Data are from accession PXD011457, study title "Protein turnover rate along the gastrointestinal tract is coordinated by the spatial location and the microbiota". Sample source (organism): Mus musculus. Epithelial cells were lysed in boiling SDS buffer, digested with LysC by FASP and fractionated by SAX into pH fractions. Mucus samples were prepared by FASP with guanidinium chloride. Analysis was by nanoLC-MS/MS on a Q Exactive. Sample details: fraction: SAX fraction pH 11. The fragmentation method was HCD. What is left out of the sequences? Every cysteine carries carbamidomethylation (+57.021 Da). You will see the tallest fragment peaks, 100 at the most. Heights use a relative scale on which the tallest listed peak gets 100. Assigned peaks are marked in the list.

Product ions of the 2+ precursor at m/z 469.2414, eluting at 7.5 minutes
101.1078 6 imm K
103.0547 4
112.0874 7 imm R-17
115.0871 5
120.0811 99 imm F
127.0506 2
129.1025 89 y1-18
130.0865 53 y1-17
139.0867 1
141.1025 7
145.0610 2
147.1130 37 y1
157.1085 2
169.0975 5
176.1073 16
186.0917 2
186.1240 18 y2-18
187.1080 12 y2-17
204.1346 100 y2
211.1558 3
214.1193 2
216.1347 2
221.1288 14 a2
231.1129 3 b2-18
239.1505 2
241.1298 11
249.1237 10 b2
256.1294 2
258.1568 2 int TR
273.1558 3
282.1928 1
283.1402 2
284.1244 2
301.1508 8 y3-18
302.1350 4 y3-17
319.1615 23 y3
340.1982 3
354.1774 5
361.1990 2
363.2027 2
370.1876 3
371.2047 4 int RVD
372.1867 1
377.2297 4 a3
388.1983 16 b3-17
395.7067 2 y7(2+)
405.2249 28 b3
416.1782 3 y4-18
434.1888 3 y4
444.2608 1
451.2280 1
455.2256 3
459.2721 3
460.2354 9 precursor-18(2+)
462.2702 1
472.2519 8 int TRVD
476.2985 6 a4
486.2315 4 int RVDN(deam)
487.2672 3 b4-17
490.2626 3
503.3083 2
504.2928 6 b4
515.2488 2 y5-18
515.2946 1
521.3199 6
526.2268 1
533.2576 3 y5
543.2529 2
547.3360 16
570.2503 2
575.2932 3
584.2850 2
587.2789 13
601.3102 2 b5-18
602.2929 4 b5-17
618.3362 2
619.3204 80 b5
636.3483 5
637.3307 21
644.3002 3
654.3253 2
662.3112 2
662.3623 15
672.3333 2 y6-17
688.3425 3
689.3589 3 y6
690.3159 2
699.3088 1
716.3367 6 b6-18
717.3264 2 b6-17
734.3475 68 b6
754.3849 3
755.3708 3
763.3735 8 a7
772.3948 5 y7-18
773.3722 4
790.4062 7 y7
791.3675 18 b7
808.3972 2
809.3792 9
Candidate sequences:
1) FTRVDN(deam)GK | 99%
Formula: C40H64N12O14
Matched intensity: 78%